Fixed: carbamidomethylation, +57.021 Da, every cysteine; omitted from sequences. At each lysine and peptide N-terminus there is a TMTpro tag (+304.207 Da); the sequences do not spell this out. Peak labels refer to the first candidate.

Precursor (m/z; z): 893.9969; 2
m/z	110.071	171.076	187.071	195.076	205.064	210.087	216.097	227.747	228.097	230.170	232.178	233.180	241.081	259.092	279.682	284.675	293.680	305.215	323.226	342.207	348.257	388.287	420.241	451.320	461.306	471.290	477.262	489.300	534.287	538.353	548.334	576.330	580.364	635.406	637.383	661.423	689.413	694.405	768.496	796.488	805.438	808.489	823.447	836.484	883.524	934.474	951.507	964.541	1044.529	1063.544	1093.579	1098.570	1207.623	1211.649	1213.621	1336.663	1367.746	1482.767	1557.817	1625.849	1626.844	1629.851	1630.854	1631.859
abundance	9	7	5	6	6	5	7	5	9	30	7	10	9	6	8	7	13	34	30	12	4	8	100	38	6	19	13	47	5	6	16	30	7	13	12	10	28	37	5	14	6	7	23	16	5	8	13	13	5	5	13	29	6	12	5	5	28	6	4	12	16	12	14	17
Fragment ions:
mz,ion
451.32,y1 +K
580.36,y2 +E
637.38,y3 +G
694.41,y4 +G
823.45,y5 +E
951.51,y6 +Q
1098.57,y7 +F
1211.65,y8 +I
1367.75,y10 +GV
420.24,b1 +N[Deamidated]
477.26,b2 +G
576.33,b3 +V
689.41,b4 +I
836.48,b5 +F
964.54,b6 +Q
1093.58,b7 +E
1207.62,b9 +GG
1336.66,b10 +E
805.44,y5-H2O
934.47,y6-NH3
548.33,a3
661.42,a4
808.49,a5
187.07,internal-EG
305.22,whole tag
Sequences that fit:
  N[Deamidated]GVIFQEGGEK (prob. 99%)
PTMs: deamidation on N1
Chemical formula: C67[13C]14H129N15[15N]4O25
Theoretical neutral mass: 1785.9758 Da
Bond coverage: 10 of 10
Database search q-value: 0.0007
Protein's organism: Homo sapiens
Measured neutral mass: 1785.979 Da
Order not shown by the fragments: none

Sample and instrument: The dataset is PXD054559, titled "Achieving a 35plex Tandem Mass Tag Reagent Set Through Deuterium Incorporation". Organism(s): Homo sapiens. Experimental condition: material: cells. Proteolytic enzyme: trypsin. Fragmentation mode: HCD.